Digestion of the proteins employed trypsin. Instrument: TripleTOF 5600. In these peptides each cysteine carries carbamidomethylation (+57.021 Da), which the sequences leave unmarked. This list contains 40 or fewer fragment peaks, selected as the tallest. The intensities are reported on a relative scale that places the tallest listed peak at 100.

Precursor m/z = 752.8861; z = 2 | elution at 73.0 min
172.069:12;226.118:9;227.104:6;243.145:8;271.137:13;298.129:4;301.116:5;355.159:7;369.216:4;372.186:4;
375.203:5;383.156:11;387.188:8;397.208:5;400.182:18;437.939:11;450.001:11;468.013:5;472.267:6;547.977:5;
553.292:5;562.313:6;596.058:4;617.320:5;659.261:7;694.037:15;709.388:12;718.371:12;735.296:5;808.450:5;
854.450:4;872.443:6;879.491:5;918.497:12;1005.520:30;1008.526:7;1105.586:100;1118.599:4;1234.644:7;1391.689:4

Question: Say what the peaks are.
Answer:
172.069 b2
243.145 a3
271.137 b3
372.186 a4
383.156 b4-NH3
397.208 internal PEAV
400.182 b4
553.292 y10^2+
562.313 y5
709.388 y6
808.450 y7
879.491 y8
1008.526 y9
1105.586 y10
1234.644 y11

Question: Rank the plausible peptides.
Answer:
1. GNVEPEAVFQTVSK - 0.99
Another precursor seems to contribute: IGSEISSLTLEEAR (2+, m/z 752.89): y5 617.320, y6 718.371, y9 1005.520, y10 1118.599, y13 1391.689